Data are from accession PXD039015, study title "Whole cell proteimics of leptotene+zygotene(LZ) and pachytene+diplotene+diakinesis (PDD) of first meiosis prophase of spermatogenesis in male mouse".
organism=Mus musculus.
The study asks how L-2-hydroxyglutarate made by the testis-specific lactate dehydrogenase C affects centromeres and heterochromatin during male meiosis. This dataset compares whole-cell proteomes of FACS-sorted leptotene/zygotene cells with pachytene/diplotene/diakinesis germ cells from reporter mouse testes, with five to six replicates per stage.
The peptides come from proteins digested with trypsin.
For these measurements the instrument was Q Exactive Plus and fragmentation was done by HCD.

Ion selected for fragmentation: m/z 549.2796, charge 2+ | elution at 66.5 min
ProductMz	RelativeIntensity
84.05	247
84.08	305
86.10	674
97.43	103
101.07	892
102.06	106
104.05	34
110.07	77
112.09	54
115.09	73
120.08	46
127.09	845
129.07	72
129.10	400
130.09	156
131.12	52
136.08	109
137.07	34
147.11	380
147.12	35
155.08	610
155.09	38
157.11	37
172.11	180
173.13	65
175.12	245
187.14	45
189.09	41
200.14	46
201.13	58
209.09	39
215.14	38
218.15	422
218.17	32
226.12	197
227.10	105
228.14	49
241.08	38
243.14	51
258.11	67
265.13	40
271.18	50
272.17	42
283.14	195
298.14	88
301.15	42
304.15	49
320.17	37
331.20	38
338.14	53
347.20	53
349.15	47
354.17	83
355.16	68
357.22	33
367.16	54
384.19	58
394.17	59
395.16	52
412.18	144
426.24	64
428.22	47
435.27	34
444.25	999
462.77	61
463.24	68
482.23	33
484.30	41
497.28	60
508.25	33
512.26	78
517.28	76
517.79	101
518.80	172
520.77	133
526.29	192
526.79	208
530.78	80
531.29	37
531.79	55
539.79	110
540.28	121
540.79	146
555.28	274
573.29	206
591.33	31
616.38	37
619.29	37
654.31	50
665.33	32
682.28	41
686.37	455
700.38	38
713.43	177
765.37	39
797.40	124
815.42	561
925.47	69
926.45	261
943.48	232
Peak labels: y1 +K at 147.11 | y2 +A at 218.15 | y3 +E at 347.20 | y4 +P at 444.25 | y5 +E at 573.29 | y6 +L at 686.37 | y7 +E at 815.42 | y8 +Q at 943.48 | y9(2+) +P at 520.77 | b2 +GP at 155.08 | b3 +Q at 283.14 | b4 +E at 412.18 | b6 +LE at 654.31 | y1-H2O at 129.10 | y1-NH3 at 130.09 | y2-H2O at 200.14 | y2-NH3 at 201.13 | y4-H2O at 426.24 | y5-H2O at 555.28 | y7-H2O at 797.40 | y8-H2O at 925.47 | y8-NH3 at 926.45 | y8-H2O(2+) at 463.24 | y9-NH3(2+) at 512.26 | b2-H2O at 137.07 | b3-H2O at 265.13 | b4-H2O at 394.17 | b4-NH3 at 395.16 | a2 at 127.09 | a4 at 384.19 | internal EP-H2O at 209.09 | internal EL-CO at 215.14 | internal PQ at 226.12 | internal EP at 227.10 | internal EL at 243.14 | internal QE at 258.11 | internal PEA at 298.14 | internal PQE at 355.16 | imm(E-H2O) at 84.05 | imm(K-NH3) at 84.08 | imm(L/I) at 86.10 | imm(Q) at 101.07 | imm(E) at 102.06
Peptide matches:
  GPQELEPEAK | 99%
PTMs: none
Elemental formula: C47H76N12O18
Matched intensity: 71%
Bond coverage: 9 of 9
Protein: DNA damage-binding protein 2 (Ddb2, Q99J79)
Location: 26-35
Taxon: Mus musculus
Neutral mass: 1096.545 Da
Stretches of unproven order: none